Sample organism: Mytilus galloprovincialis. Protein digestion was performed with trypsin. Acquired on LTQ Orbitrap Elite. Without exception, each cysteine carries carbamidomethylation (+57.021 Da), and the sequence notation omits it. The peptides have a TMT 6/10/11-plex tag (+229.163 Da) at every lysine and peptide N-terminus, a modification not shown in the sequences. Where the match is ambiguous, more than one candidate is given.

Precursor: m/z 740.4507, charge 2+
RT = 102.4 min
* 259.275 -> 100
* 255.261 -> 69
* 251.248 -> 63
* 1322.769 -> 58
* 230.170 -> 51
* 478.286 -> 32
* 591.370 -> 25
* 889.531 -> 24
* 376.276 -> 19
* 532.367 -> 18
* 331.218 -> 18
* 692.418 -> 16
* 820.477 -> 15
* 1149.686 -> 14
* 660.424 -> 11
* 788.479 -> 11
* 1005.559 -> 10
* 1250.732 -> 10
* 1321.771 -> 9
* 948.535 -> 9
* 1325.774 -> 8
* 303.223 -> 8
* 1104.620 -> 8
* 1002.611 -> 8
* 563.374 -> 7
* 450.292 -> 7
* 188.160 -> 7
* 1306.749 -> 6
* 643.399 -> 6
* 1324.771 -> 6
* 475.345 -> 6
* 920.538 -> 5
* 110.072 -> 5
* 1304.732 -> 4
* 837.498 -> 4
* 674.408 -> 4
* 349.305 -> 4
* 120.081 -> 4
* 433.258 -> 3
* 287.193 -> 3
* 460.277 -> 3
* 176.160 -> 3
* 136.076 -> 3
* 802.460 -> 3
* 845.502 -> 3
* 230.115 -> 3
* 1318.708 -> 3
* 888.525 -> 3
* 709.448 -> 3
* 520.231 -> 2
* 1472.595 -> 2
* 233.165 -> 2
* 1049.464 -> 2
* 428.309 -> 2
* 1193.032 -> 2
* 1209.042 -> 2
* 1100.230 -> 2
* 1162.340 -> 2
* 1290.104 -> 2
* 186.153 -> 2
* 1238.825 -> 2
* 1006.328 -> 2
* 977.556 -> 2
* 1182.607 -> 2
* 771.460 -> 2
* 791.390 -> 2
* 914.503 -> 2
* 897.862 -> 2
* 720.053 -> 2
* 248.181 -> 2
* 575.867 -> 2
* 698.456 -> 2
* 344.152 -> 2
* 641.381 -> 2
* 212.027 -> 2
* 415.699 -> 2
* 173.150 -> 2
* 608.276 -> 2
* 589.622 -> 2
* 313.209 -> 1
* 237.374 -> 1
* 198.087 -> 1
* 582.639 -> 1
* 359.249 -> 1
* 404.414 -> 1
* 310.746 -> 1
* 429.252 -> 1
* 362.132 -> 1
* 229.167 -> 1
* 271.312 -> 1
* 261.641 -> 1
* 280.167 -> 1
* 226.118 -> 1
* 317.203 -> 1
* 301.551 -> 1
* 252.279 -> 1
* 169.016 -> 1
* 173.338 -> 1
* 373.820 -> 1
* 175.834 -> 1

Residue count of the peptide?
The peptide is 9 residues long.

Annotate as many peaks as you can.
376.276 is y1, 475.345 is y2, 532.367 is y3, 660.424 is y4, 788.479 is y5, 889.531 is y6, 1002.611 is y7, 1149.686 is y8, 331.218 is b1, 478.286 is b2, 591.370 is b3, 692.418 is b4, 820.477 is b5, 948.535 is b6, 1005.559 is b7, 1104.620 is b8, 359.249 is y1-NH3, 643.399 is y4-NH3, 771.460 is y5-NH3, 460.277 is b2-H2O, 674.408 is b4-H2O, 802.460 is b5-H2O, 303.223 is a1, 450.292 is a2, 563.374 is a3, 920.538 is a6, 977.556 is a7, 120.081 is imm. F, 230.170 is whole tag

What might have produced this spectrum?
#1 TFITQQGVK | 99%

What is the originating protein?
AP-2 complex subunit mu-1 (MGAL_10B056133, A0A8B6FEC1), residues 131 to 139.